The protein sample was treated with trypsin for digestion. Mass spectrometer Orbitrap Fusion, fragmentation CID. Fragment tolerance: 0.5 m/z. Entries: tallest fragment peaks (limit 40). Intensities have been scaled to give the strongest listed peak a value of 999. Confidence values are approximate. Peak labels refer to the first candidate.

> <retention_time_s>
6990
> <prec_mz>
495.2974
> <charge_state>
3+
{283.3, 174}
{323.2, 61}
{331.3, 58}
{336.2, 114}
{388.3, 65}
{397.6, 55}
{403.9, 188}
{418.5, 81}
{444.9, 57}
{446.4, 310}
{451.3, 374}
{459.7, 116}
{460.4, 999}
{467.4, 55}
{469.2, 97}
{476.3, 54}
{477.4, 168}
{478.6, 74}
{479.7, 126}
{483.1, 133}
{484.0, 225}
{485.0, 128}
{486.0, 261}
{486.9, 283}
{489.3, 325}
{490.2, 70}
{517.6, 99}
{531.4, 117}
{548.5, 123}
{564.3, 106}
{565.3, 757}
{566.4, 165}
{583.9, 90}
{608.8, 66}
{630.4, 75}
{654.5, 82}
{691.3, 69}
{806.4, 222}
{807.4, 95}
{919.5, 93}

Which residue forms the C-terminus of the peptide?
K, lysine.

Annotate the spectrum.
283.3 is y2++, 388.3 is y4-H2O++, 403.9 is b4++, 451.3 is y1+, 460.4 is b5++, 477.4 is y5++, 489.3 is parent-H2O+++, 517.6 is b6++, 531.4 is b2+, 565.3 is y2+, 566.4 is y2+ iso1, 691.3 is b3+, 806.4 is b4+, 807.4 is b4+ iso1, 919.5 is b5+

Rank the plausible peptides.
(+304.21)-LLC(+57.02)DINK(+304.21)
Conf.: confident, 99%
Other possibilities: none

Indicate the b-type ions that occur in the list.
b2, b3, b4, b5 and b6.